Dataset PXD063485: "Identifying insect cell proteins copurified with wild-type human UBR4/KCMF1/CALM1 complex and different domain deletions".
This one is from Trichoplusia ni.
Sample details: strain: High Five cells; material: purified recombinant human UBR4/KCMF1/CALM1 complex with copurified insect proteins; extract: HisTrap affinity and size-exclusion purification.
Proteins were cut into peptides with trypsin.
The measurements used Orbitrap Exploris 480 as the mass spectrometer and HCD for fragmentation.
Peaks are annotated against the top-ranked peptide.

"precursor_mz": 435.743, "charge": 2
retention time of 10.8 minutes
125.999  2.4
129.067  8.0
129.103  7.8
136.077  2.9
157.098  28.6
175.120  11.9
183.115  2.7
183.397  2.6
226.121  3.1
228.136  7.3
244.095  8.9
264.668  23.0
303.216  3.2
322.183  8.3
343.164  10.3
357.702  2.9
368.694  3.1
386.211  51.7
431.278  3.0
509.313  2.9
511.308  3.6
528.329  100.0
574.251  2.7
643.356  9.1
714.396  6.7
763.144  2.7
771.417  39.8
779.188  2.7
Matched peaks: 175.12 is y1+, 303.22 is y2+, 431.28 is y3+, 528.33 is y4+, 264.67 is y4++, 643.36 is y5+, 322.18 is y5++, 714.40 is y6+, 357.70 is y6++, 771.42 is y7+, 386.21 is y7++, 157.10 is b2+, 228.14 is b3+, 343.16 is b4+, 129.10 is a2+, 129.07 is GA internal, 226.12 is PQ internal, 244.10 is GAD internal
Candidates, best first: {"VGADPQKR": 0.99}
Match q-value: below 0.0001 | Stretches of unproven order: none